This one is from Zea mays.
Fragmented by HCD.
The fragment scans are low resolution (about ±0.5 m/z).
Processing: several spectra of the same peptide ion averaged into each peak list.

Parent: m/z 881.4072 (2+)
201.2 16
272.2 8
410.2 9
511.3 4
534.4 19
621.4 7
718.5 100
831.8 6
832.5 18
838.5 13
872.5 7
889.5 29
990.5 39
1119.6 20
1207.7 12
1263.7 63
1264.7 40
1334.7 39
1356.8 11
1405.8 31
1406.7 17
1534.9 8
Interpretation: NLEAAGSETGNPSC(cam)QVK
Estimated confidence: very high
Competing matches: n/a
Mods: carbamidomethylation on C14
Elemental formula: C70H116N22O29S
Calculated mass: 1760.7999 Da
Backbone bonds with an ion: 11 of 16
Order not shown by the fragments: N1-L2, G6-S7, C14-K17
Peak identities:
* 718.5 = y6
* 1263.7 = y12
* 1264.7 = y12 13C
* 990.5 = y9
* 1334.7 = y13
* 1405.8 = y14
* 889.5 = y8
* 1119.6 = y10
* 534.4 = y4
* 832.5 = y7
* 1406.7 = y14 13C
* 410.2 = b4-H2O
* 1534.9 = y15
* 621.4 = y5